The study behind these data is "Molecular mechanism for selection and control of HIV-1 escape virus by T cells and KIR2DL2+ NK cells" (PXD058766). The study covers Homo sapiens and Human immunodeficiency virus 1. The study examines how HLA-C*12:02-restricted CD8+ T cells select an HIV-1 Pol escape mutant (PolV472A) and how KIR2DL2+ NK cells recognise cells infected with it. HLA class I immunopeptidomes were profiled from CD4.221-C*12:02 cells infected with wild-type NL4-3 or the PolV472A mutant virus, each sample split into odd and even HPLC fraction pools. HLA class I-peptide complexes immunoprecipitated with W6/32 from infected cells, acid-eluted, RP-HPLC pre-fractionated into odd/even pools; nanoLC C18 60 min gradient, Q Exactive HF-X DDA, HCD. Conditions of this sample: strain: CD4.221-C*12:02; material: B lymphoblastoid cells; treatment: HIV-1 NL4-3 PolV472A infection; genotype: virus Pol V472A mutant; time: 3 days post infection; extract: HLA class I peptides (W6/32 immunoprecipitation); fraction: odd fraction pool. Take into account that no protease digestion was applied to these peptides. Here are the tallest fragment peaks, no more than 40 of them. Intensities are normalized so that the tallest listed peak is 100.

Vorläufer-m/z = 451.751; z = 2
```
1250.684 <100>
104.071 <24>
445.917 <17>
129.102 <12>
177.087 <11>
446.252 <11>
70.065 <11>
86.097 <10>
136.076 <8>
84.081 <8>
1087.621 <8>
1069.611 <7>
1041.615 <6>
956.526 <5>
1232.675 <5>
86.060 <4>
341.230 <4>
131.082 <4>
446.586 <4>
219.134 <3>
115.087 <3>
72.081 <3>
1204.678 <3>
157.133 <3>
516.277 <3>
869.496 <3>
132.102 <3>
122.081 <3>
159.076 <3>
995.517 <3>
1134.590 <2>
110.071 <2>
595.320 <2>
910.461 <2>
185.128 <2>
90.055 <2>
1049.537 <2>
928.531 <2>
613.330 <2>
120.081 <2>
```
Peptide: SAKQTPLSA
Posterior probability: 80%
Lower-ranked matches: GTVNLQLSA - 20%
More than one sequence is compatible with the scan.
Precursor neutral mass: 901.487 Da
Matched peaks (top candidate): 70.065 [immonium P]; 84.081 [immonium K-NH3]; 86.097 [immonium L/I]; 90.055 [y1+]; 131.082 [a2+]; 159.076 [b2+]; 177.087 [y2+]; 516.277 [b5+]; 595.320 [b6-H2O+]; 613.330 [b6+]